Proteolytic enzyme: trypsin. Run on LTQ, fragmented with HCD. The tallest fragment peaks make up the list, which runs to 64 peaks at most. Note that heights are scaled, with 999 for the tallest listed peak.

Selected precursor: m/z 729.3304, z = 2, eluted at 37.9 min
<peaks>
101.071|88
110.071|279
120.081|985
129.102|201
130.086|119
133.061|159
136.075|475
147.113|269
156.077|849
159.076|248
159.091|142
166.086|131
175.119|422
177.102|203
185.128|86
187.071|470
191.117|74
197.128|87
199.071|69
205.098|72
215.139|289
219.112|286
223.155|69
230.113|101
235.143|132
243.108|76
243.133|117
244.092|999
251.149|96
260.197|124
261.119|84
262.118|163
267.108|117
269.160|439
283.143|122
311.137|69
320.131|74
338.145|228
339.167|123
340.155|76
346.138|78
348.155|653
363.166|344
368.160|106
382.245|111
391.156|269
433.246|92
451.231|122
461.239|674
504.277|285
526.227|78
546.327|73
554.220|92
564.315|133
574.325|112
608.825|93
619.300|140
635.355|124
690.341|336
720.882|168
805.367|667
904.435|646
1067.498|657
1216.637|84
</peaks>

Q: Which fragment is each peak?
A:
| m/z | ion |
|---|---|
| 175.12 | y1 +R |
| 504.28 | y4 +LTD |
| 619.30 | y5 +D |
| 690.34 | y6 +A |
| 805.37 | y7 +D |
| 904.44 | y8 +V |
| 1067.50 | y9 +Y |
| 187.07 | b2 +DA |
| 244.09 | b3 +G |
| 391.16 | b4 +F |
| 554.22 | b5 +Y |
| 159.08 | a2 |
| 363.17 | a4 |
| 526.23 | a5 |
| 177.10 | internal GF-28 |
| 197.13 | internal LT-18 |
| 205.10 | internal GF |
| 215.14 | internal LT |
| 283.14 | internal FY-28 |
| 311.14 | internal FY |
| 368.16 | internal GFY |
| 120.08 | Imm-F |
| 136.08 | Imm-Y |

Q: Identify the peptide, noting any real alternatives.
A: DAGFYVDADLTDR
Assignment confidence: 99%

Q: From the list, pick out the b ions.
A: b2, b3, b4 and b5.

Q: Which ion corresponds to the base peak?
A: m/z 244.092 is labelled b3, which refers to the first 3 residues (DAG), charge 1+.